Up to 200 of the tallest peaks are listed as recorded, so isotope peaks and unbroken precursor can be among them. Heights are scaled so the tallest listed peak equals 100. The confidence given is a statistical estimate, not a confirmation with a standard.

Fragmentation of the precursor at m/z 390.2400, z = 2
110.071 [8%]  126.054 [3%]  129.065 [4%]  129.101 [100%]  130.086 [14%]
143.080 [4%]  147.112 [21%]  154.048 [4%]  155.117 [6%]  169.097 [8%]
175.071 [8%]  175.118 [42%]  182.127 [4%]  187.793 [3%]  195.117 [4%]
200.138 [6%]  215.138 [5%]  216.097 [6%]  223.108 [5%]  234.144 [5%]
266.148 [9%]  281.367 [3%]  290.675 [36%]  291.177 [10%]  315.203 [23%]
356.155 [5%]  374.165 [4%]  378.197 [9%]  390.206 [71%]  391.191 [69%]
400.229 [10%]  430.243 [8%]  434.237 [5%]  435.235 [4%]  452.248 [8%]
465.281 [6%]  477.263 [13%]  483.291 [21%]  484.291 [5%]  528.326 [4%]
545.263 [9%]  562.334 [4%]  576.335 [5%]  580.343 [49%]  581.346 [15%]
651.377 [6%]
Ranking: {"KAPPAPAK": "firm, 99%"}
Modifications: none; Matched intensity: 50%; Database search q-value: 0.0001; From protein: Cytoplasmic 60S subunit biogenesis factor ZNF622 (ZNF622, Q969S3); Species: Homo sapiens; Measured neutral mass: 778.465 Da; Order not shown by the fragments: P4-A5
Peak identities:
ion	m/z
y1	147.112
y3	315.203
y5	483.291
y6	580.343
y6++	290.675
y7	651.377
b2	200.138
b5	465.281
b6	562.334
y1-H2O	129.101
y1-NH3	130.086
b2-H2O	182.127
int(APP)	266.148
int(PPAPA)	434.237
y6++ M+1	291.177
y5 M+1	484.291
y6 M+1	581.346

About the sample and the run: The sample comes from Homo sapiens. The study looks for interaction partners that may mediate oncogenesis driven by the FGFR3-TACC3 fusion in lung cancer. FLAG immunoprecipitates from A549 cells expressing FGFR3 or one of two FGFR3-TACC3 fusion variants (FTS, FTL) were analysed by label-free quantitative proteomics. Experimental condition: strain: A549; material: cell lysate immunoprecipitate; extract: anti-FLAG immunoprecipitation. Digestion of the proteins employed trypsin. Mass spectrometer: Orbitrap Exploris 480. Fragmentation method: HCD.